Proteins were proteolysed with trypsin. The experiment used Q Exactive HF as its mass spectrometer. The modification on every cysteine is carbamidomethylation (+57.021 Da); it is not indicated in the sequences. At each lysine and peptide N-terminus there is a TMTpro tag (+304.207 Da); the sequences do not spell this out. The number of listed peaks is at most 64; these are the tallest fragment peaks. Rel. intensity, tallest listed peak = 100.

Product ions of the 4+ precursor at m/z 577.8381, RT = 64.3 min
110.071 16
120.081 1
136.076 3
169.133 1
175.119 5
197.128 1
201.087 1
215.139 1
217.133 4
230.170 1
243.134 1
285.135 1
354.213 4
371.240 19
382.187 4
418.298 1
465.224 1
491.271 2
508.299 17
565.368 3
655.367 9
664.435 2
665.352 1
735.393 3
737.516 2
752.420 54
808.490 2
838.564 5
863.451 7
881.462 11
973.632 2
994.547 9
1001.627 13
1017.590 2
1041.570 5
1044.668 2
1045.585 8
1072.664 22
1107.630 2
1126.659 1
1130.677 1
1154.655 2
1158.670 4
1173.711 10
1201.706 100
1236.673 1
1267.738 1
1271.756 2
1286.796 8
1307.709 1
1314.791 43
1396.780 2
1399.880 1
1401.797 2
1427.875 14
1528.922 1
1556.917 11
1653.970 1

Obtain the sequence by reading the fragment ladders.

The neutral mass of the precursor (m/z 577.8381, 4+) is 2307.323 Da.

Reading from the C-terminal end, the y series starts at water plus a proton (19.018):
y1 175.119: +156.101 = R
y3 371.240: +196.121 = a mass that would fit P + V
y4 508.299: +137.059 = H
y5 655.367: +147.068 = F
y6 752.420: +97.053 = P
y7 881.462: +129.042 = E
y8 994.547: +113.085 = L/I
y9 1107.630: +113.083 = L/I
y10 1236.673: +129.043 = E
y11 1307.709: +71.036 = A
Going from the last y ion to the whole peptide (MH+): 1000.62 = a gap (residues unknown)

b series, read from the N-terminus, starting from a proton (1.007):
b1 737.516: +736.509 = K(+304.21) with the terminal +304.21
b2 838.564: +101.048 = T
b3 1001.627: +163.063 = Y
b4 1072.664: +71.037 = A
b5 1201.706: +129.042 = E
b6 1314.791: +113.085 = L/I
b7 1427.875: +113.084 = L/I
b8 1556.917: +129.042 = E
b9 1653.970: +97.053 = P

Together the steps give KTYAELLEPFH[gap 196.121]R, with each open stretch written as its mass. Mass does not tell L from I, so L stands for either.

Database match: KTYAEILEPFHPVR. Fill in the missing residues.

The gap of 196.121 is PV, calculated 196.121.
Its calculated mass is 2307.324 Da, and the precursor gives 2307.323.

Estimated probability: 0.99
Fragment annotation: 110.071 -> Imm-H, 120.081 -> Imm-F, 136.076 -> Imm-Y, 169.133 -> internal PV-CO, 175.119 -> y1+, 197.128 -> internal PV, 201.087 -> internal AE, 215.139 -> internal EI-CO, 243.134 -> internal EI, 285.135 -> internal FH, 354.213 -> y3-NH3+, 371.240 -> y3+, 382.187 -> internal PFH, 491.271 -> y4-NH3+, 508.299 -> y4+, 655.367 -> y5+, 735.393 -> y6-NH3+, 737.516 -> b1+, 752.420 -> y6+, 838.564 -> b2+, 863.451 -> y7-H2O+, 881.462 -> y7+, 973.632 -> a3+, 994.547 -> y8+, 1001.627 -> b3+, 1044.668 -> a4+, 1072.664 -> b4+, 1107.630 -> y9+, 1173.711 -> a5+, 1201.706 -> b5+, 1236.673 -> y10+, 1286.796 -> a6+, 1307.709 -> y11+, 1314.791 -> b6+, 1399.880 -> a7+, 1427.875 -> b7+, 1528.922 -> a8+, 1556.917 -> b8+, 1653.970 -> b9+